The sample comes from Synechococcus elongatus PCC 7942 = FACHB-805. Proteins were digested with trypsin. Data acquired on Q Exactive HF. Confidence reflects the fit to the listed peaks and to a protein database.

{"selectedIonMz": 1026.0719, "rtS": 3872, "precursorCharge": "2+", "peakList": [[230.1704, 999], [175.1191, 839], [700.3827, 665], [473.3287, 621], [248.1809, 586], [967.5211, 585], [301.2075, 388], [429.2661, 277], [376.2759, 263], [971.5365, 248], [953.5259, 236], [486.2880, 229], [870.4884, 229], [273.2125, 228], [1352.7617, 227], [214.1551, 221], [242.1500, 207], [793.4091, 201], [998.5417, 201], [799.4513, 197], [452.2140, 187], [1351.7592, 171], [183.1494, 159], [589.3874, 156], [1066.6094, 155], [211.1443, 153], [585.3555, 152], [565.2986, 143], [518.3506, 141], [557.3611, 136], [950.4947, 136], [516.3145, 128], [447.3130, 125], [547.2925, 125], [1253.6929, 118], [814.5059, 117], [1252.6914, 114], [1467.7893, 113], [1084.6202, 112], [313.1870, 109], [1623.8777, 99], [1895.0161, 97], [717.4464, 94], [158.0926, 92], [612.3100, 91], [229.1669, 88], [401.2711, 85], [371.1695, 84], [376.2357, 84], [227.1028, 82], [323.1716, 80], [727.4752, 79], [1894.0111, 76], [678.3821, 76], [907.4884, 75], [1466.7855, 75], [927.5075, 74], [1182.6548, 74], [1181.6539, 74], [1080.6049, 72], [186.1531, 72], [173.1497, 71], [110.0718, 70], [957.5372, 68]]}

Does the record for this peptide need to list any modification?
Yes, the following: a TMT 6/10/11-plex tag on the N-terminus.

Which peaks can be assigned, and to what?
y1 = 175.1191; y4 = 516.3145; y8 = 967.5211; y9 = 1080.6049; y11 = 1252.6914; y12 = 1351.7592; y13 = 1466.7855; b1 = 301.2075; b2 = 429.2661; b3 = 486.2880; b4 = 585.3555; b5 = 700.3827; b6 = 799.4513; b7 = 870.4884; b8 = 971.5365; b9 = 1084.6202; y1-NH3 = 158.0926; y8-NH3 = 950.4947; b8-H2O = 953.5259; b9-H2O = 1066.6094; a1 = 273.2125; a2 = 401.2711; a4 = 557.3611; IP-CO internal = 183.1494; IP internal = 211.1443; PPQ internal = 323.1716; PPQE internal = 452.2140; PPQEI internal = 565.2986; PPQEII internal = 678.3821; cleaved tag = 230.1704; y11 iso1 = 1253.6929; y12 iso1 = 1352.7617; y13 iso1 = 1467.7893

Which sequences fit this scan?
(tmt)-AQGVDVATIPPQEIIDR - 99%

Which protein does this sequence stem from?
Uncharacterized protein (Synpcc7942_0682, Q31QF5), residues 299 to 315.